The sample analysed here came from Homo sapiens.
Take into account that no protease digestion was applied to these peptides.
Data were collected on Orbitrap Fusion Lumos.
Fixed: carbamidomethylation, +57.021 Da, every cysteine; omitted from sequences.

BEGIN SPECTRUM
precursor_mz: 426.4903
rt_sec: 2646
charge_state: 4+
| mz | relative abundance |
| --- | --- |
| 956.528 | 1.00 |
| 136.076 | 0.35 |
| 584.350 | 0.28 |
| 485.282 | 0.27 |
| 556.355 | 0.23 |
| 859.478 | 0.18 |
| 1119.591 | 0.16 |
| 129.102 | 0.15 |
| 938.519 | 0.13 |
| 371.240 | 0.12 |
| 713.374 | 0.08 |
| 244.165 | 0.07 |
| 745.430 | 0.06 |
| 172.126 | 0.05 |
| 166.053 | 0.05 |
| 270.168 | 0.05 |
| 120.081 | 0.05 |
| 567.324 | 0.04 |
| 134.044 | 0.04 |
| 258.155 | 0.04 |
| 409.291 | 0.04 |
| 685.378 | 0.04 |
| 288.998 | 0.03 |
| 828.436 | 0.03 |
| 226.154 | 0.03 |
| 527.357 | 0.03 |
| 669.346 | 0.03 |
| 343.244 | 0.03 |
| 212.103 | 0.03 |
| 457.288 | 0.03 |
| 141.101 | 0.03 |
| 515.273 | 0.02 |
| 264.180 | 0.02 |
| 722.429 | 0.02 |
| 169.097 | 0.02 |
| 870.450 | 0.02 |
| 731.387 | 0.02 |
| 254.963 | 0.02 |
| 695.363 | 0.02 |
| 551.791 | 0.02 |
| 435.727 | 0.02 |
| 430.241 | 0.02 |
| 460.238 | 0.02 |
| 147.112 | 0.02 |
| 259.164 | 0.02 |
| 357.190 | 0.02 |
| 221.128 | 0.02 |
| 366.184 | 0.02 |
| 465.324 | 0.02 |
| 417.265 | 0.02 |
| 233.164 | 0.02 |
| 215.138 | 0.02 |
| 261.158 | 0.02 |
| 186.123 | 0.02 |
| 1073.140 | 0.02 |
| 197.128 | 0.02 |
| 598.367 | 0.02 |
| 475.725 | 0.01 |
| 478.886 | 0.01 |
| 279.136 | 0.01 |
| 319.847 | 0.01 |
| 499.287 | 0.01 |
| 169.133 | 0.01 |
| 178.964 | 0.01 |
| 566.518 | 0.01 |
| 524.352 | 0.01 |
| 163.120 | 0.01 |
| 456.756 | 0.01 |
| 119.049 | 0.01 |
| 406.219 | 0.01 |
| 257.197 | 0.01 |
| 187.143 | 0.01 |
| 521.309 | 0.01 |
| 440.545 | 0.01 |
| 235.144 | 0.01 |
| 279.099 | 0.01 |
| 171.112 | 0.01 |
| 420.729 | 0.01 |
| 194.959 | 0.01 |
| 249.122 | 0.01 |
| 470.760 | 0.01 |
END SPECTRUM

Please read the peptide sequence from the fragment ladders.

The precursor m/z of 426.4903 at charge 4+ translates to a neutral mass of 1701.932 Da.

y series, C-terminal residue first, counted from water plus a proton (19.018):
y1 147.112: +128.094 = K
y2 244.165: +97.053 = P
y ion 598.367: +354.202 = a gap, not read here
y ion 745.430: +147.063 = F
y ion 859.478: +114.048 = N
y ion 956.528: +97.050 = P
y ion 1119.591: +163.063 = Y
Delta mass, final y ion to intact peptide (MH+): 583.35 = a gap, not read here

b-ion ladder, read starting at the N-terminus, from a single proton (1.007):
b2 258.155: +257.148 = a mass that would fit E + K, or R + T
b3 371.240: +113.085 = L/I
b4 485.282: +114.042 = N
b5 584.350: +99.068 = V

From these steps alone: <257.148>LNVYPNF<354.202>PK. Each L may be isoleucine.

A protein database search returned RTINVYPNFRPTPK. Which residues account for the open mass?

257.148: RT, 257.149 by calculation
354.202: RPT, 354.202 by calculation
The whole peptide comes to 1701.931 Da, against 1701.932 measured.

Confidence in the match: 0.99
Matched peaks: y1+ 147.112; y2+ 244.165; y5+ 598.367; y6+ 745.430; y7+ 859.478; y7++ 430.241; y8+ 956.528; y9+ 1119.591; b2+ 258.155; b3+ 371.240; b3++ 186.123; b4+ 485.282; b5+ 584.350; y1-H2O+ 129.102; y2-H2O+ 226.154; y8-H2O+ 938.519; y9-NH3++ 551.791; b5-NH3+ 567.324; a3+ 343.244; a4+ 457.288; a5+ 556.355; int(TI-CO) 187.143; int(TI-H2O) 197.128; int(PN) 212.103; int(TI) 215.138; int(PNFR) 515.273; int(PNFRPT) 713.374; immonium F 120.081; immonium Y 136.076